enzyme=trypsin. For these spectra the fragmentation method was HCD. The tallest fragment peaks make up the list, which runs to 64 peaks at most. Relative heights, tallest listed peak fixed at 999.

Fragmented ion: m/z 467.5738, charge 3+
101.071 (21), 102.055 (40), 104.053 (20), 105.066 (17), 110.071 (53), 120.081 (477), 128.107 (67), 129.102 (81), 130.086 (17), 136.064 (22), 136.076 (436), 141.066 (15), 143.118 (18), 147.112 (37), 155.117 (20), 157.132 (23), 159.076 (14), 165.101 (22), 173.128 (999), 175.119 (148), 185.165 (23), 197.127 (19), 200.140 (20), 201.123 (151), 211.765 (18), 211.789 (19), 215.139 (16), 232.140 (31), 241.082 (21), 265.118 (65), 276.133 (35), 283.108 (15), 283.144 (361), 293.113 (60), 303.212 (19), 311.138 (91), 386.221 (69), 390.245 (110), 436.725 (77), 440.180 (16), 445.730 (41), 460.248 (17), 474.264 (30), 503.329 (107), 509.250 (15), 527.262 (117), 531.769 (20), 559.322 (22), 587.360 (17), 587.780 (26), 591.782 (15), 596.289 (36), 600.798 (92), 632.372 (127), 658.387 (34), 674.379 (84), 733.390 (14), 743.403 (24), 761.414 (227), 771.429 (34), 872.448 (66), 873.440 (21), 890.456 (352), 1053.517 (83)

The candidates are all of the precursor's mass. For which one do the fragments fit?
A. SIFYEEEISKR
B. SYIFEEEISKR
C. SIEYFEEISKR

A.

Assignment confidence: 99%
Fragment ions: 175.119 (y_1), 303.212 (y_2), 390.245 (y_3), 503.329 (y_4), 632.372 (y_5), 761.414 (y_6), 890.456 (y_7), 445.730 (y_7^2), 1053.517 (y_8), 527.262 (y_8^2), 600.798 (y_9^2), 201.123 (b_2), 743.403 (y_6-H2O), 872.448 (y_7-H2O), 436.725 (y_7-H2O^2), 173.128 (a_2), 265.118 (internal YE-CO), 283.144 (internal FY-CO), 293.113 (internal YE), 311.138 (internal FY), 440.180 (internal FYE), 102.055 (imm E), 120.081 (imm F), 136.076 (imm Y), 873.440 (y_7-H2O+i)